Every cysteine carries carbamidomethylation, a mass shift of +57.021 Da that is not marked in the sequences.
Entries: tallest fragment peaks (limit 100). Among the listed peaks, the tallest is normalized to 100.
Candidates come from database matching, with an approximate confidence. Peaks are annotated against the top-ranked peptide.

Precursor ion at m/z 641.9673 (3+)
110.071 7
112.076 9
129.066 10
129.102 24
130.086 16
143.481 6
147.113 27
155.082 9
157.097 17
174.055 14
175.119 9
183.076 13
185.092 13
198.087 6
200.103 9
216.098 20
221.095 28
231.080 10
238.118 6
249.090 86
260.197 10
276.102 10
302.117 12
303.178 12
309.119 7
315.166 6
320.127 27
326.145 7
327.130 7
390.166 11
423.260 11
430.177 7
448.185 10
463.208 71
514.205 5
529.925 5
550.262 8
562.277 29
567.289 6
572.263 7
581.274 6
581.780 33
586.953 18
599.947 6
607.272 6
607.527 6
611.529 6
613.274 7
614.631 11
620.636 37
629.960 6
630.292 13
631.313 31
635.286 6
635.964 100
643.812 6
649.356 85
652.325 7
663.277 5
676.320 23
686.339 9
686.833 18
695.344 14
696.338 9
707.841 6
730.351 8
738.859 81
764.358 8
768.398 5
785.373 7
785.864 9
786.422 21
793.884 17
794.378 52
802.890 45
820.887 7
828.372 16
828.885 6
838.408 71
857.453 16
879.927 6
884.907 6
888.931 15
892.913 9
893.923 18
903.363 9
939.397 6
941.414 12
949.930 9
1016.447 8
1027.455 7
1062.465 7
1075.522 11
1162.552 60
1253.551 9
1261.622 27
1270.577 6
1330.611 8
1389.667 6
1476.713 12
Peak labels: 635.964 is parent-H2O+++ | 249.090 is b2 | 649.356 is y5 | 738.859 is y12++ | 838.408 is y14++ | 1162.552 is y9 | 794.378 is y13-NH3++ | 802.890 is y13++ | 620.636 is parent-CH4SO+++ | 581.780 is y9++ | 631.313 is y10++ | 221.095 is a2 | 147.113 is y1 | 320.127 is b3 | 1261.622 is y10 | 129.102 is y1-H2O | 786.422 is y6 | 216.098 is int. QS | 686.833 is y11-NH3++ | 793.884 is y13-H2O++ | 130.086 is y1-NH3 | 857.453 is y7 | 888.931 is y15++ | 695.344 is y11++ | 185.092 is b2-CH4SO | 1476.713 is y12 | 302.117 is b3-H2O | 390.166 is int. PEY | 423.260 is y3 | 1075.522 is y8 | 448.185 is b4 | 231.080 is b2-H2O | 260.197 is y2 | 200.103 is int. AQ | 686.339 is y11-H2O++ | 730.351 is y12-NH3++ | 110.071 is immonium H | 430.177 is b4-H2O | 635.286 is a6 | 315.166 is int. SQV | 879.927 is y15-H2O++ | 198.087 is int. QS-H2O | 663.277 is b6 | 768.398 is y6-H2O | 514.205 is int. SW(diox)AH
Likeliest peptide: M(ox)TAQSQVSW(diox)AHPEYIK
Probability: 90%
Chemical formula: C84H126N22O28S
Calculated monoisotopic mass: 1922.8833 Da
Error: -1.7 ppm
Backbone bonds with an ion: 14 of 15
Protein match: Zinc finger protein sdc-3 (sdc-3, P34706)
Protein positions: 1964-1979
Organism: Caenorhabditis elegans

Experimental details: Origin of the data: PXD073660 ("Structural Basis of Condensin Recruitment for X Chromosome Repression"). Sample from Caenorhabditis elegans. Sample conditions: treatment: BS3 cross-linking; dose: 0.5 mM BS3; extract: in-gel trypsin digest of cross-linked bands. Cleaved with trypsin. Acquisition instrument: Orbitrap Ascend.